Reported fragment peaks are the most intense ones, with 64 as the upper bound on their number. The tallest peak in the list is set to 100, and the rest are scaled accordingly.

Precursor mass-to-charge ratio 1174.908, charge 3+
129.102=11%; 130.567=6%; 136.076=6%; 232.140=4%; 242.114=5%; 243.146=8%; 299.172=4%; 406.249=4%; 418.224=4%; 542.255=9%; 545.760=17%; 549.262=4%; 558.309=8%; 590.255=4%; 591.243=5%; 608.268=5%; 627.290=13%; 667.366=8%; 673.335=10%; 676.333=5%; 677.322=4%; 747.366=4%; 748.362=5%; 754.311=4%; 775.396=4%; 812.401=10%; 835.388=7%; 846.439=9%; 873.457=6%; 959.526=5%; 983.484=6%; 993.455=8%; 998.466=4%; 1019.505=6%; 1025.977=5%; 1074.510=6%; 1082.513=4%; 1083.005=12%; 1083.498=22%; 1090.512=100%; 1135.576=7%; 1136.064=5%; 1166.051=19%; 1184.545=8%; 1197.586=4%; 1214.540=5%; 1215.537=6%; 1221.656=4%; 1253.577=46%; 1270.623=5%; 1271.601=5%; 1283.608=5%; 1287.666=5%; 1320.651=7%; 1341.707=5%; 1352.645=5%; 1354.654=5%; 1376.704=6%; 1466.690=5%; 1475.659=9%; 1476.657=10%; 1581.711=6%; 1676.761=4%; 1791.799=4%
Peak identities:
232.140	y2 +GR
418.224	y3 +W
549.262	y4 +M
677.322	y5 +Q
748.362	y6 +A
835.388	y7 +S
993.455	y9 +GT
1090.512	y10 +P
545.760	y10 2+
1253.577	y11 +Y
627.290	y11 2+
1352.645	y12 +V
1466.690	y13 +N
1581.711	y14 +D
1270.623	y23 2+
1376.704	y25 2+ +LV
608.268	b6
983.484	b9 +YLV
1135.576	b21 2+
242.114	b3-H2O
590.255	b6-H2O
591.243	b6-NH3
754.311	b7-NH3
542.255	internal-PGTSAQ
136.076	imm. Y
Potential peptides:
* GTTYNAYLVFGDEKVAVIDNVYPGTSAQMWGR (highly likely)
PTMs: none
Matched intensity: 52%
Cleavages seen: 15 of 31
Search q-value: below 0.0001
Measured neutral mass: 3521.702 Da
Order not shown by the fragments: G1-A6, L8-V9, F10-I18, G24-T25, G31-R32

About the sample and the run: Species listed for the study: Nitratidesulfovibrio vulgaris str. Hildenborough and Methanococcus maripaludis S2. Experimental condition: treatment: monoculture; material: whole cells; medium: CCMA medium, anaerobic, 37 °C; time: stationary phase. The protease used was trypsin. The peptide ions were fragmented by HCD; the mass spectrometer was Orbitrap Exploris 480.